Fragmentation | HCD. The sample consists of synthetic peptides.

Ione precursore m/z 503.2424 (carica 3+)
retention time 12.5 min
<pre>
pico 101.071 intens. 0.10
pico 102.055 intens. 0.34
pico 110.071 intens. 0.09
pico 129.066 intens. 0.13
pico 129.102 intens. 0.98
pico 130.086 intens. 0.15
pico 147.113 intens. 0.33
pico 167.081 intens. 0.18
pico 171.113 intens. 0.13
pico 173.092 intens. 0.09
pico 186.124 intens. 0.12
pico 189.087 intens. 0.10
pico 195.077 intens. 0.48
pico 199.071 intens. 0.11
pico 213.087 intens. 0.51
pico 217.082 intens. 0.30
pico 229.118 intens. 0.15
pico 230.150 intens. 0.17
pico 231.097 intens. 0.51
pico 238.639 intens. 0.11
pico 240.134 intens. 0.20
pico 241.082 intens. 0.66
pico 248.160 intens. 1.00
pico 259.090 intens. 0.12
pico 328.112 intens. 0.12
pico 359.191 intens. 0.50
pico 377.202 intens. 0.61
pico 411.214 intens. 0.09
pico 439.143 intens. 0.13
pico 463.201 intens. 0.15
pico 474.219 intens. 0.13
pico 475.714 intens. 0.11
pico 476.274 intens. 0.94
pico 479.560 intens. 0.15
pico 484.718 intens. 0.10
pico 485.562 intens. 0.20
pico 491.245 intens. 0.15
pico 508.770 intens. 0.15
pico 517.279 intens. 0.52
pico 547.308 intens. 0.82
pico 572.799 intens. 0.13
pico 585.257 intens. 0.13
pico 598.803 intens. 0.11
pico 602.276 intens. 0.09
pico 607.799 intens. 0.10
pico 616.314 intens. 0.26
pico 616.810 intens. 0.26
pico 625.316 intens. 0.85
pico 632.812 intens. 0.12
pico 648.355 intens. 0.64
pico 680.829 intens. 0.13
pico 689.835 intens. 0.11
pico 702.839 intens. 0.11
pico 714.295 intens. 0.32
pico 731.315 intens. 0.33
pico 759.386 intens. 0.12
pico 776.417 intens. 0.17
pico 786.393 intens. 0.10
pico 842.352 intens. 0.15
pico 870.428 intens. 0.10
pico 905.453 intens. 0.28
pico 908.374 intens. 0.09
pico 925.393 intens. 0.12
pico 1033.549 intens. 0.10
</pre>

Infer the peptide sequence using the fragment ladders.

Taking the precursor at m/z 503.2424 with its charge of 3+, we get a neutral mass of 1506.705 Da.

The y ladder begins at 19.018 (water plus a proton) and is read from the C-terminus:
y1 147.113: +128.095 = K
y2 248.160: +101.047 = T
y3 377.202: +129.042 = E
y4 476.274: +99.072 = V
y5 547.308: +71.034 = A
y6 648.355: +101.047 = T
y7 776.417: +128.062 = Q
y8 905.453: +129.036 = E
y9 1033.549: +128.096 = K
Going from the last y ion to the whole peptide (MH+): 474.16 = a stretch that the mass alone does not identify

These singly charged ions give only part of the sequence: [gap 474.16]KEQTAVETK.

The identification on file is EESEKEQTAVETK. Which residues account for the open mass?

474.16: EESE, 474.160 by calculation
The whole peptide comes to 1506.705 Da, against 1506.705 measured.

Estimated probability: 0.99
Matched peaks:
101.071 Q immonium
102.055 a1
129.102 y1-H2O
130.086 y1-NH3
147.113 y1
171.113 int AV
173.092 int TA
189.087 int ES-CO
199.071 int ES-H2O
217.082 int ES
229.118 int VE
230.150 y2-H2O
231.097 a2
238.639 y4^2
241.082 b2-H2O
248.160 y2
259.090 b2
328.112 b3-H2O
359.191 y3-H2O
377.202 y3
474.219 int ESEK
476.274 y4
508.770 y9-NH3^2
517.279 y9^2
547.308 y5
572.799 y10-H2O^2
585.257 b5-H2O
616.314 y11-H2O^2
616.810 y11-NH3^2
625.316 y11^2
648.355 y6
680.829 y12-H2O^2
689.835 y12^2
714.295 b6-H2O
759.386 y7-NH3
776.417 y7
842.352 b7-H2O
905.453 y8
1033.549 y9